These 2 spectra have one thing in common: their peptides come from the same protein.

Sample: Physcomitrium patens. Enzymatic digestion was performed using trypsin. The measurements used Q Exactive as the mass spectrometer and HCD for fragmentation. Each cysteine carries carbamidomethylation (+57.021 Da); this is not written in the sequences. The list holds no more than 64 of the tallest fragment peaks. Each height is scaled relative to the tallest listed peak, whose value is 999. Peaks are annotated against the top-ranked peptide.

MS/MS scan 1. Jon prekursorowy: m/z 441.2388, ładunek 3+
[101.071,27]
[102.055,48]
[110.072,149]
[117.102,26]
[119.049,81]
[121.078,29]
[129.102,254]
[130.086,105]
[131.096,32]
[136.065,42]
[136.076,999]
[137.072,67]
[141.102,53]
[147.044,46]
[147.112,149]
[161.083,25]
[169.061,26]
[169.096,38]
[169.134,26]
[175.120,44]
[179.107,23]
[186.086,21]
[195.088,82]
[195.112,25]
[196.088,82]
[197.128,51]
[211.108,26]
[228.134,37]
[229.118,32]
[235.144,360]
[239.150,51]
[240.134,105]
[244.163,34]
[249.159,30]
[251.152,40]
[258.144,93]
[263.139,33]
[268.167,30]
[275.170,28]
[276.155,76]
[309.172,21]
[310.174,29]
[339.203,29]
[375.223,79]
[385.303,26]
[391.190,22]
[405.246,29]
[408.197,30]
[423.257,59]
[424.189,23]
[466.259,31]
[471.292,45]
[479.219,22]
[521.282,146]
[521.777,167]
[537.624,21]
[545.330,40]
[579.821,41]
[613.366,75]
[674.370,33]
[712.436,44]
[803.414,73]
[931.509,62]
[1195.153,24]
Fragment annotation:
147.112: y1
276.155: y2
375.223: y3
545.330: y5
674.370: y6
803.414: y7
931.509: y8
466.259: y8^2+
579.821: y10^2+
263.139: b2
129.102: y1-H2O
130.086: y1-NH3
258.144: y2-H2O
521.282: y9-H2O^2+
521.777: y9-NH3^2+
235.144: a2
211.108: internal VE-H2O
228.134: internal VQ
229.118: internal VE
101.071: Imm-Q
102.055: Imm-E
136.076: Imm-Y
What it could be:
#1 YVQKEEGIVEK	0.99

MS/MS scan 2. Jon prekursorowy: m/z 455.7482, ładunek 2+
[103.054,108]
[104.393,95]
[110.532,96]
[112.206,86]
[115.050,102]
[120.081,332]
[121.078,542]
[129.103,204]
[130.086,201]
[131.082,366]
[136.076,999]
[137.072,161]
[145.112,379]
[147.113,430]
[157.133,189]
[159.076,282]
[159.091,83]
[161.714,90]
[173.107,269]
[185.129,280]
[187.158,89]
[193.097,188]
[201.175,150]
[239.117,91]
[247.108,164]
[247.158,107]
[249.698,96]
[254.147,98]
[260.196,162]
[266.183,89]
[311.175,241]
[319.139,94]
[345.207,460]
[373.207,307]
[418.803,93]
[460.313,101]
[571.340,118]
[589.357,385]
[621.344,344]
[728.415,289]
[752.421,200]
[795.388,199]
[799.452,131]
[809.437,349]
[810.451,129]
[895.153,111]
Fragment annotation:
147.113: y1
260.196: y2
460.313: y4
589.357: y5
752.421: y6
809.437: y7
159.076: b2
129.103: y1-H2O
130.086: y1-NH3
571.340: y5-H2O
131.082: a2
136.076: Imm-Y
What it could be:
#1 TGYESLLK	0.99

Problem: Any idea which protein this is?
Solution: Aminopeptidase (LOC112296078, A9TQY2).

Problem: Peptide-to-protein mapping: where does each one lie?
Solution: TGYESLLK (763-770), YVQKEEGIVEK (902-912).

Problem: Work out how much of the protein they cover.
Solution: Out of 918 residues, 19; that is 2%.